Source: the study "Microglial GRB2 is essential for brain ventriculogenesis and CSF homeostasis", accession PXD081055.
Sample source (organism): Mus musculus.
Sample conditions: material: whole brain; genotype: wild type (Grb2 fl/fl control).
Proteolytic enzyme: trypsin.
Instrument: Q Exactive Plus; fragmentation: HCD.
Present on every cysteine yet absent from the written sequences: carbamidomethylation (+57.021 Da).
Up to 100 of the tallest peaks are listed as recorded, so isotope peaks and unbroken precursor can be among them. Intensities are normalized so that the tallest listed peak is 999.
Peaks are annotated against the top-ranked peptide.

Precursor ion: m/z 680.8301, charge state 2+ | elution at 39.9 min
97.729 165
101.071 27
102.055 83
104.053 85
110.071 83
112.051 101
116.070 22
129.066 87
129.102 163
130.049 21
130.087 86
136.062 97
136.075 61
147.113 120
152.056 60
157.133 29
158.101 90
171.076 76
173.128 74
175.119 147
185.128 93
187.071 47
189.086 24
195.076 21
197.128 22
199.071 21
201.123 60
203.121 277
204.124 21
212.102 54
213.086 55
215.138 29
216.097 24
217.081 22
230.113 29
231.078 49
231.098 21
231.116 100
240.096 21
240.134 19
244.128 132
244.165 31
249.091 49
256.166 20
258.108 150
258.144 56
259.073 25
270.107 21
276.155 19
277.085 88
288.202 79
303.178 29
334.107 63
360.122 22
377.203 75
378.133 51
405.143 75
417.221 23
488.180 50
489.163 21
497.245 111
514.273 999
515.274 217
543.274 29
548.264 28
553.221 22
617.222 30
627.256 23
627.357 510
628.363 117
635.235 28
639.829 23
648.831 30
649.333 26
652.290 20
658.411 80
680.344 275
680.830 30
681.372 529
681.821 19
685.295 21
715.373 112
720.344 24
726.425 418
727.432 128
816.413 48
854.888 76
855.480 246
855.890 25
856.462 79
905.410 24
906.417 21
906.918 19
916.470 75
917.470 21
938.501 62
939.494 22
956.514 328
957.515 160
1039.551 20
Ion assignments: y1 +R at 175.119, y2 +Q at 303.178, y3 +N at 417.221, y4 +P at 514.273, y5 +L at 627.357, y6 +V at 726.425, y8 +TE at 956.514, b2 +AG at 129.066, b3 +E at 258.108, b4 +M[+15.9949] at 405.143, b6 +TE at 635.235, y4-NH3 at 497.245, y8-H2O at 938.501, y9-CH4SO at 1039.551, y9-H2O²⁺ at 543.274, b3-H2O at 240.096, b5-H2O at 488.180, b6-H2O at 617.222, a2 at 101.071, a3 at 230.113, precursor-CH4SO²⁺ at 648.831, precursor²⁺ at 680.830, internal GE at 187.071, internal PN at 212.102, internal TE-H2O at 213.086, internal M[+15.9949]T-H2O at 231.078, internal TE at 231.098, internal M[+15.9949]T at 249.091, internal EM[+15.9949]-H2O at 259.073, internal EM[+15.9949] at 277.085, internal GEM[+15.9949] at 334.107, internal EM[+15.9949]T-H2O at 360.122, internal EM[+15.9949]T at 378.133, imm E at 102.055, imm M at 104.053, y4 M+1 at 515.274, y5 M+1 at 628.363, precursor-CH4SO²⁺ M+1 at 649.333, y6 M+1 at 727.432, y8 M+1 at 957.515
Match: AGEM[+15.9949]TEVLPNQR
Conf.: 99%
Modified residues: oxidation on M4
Elemental formula: C55H93N17O21S
Explained intensity: 52%
Backbone bonds with an ion: 9 of 11
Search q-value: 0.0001
Observed mass: 1359.646 Da
Stretches of unproven order: A1-G2, T5-E6